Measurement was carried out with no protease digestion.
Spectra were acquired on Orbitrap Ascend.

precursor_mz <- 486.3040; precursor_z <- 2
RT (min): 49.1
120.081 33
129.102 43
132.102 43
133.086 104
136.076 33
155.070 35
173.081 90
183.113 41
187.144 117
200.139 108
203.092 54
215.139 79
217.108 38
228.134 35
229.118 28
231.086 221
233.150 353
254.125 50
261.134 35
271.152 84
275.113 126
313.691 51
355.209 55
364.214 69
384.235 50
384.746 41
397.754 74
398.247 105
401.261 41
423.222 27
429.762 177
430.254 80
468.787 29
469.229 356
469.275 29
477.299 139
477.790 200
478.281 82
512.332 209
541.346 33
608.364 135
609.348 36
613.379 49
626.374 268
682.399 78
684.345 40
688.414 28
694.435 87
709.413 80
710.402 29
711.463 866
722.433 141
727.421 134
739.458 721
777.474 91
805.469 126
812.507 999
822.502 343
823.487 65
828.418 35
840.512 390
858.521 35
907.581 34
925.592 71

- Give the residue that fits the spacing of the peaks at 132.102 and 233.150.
  Difference 101.048, in line with threonine (T) (residue mass 101.048).

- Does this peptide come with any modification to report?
  None to report.

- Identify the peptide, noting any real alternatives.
  NRLKNITL
Certainty: 0.99

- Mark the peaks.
  y1 132.102
y2 233.150
b2 271.152
b3 384.235
b4 512.332
b5 626.374
b5^2 313.691
b6 739.458
b7 840.512
y2-18 215.139
b2-17 254.125
b5-18 608.364
b5-17 609.348
b6-17 722.433
b7-18 822.502
b7-17 823.487
a6 711.463
a7 812.507
p-18^2 477.299
p-17^2 477.790

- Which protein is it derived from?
  Cold shock domain-containing protein E1 (CSDE1, O75534), residues 755 to 762.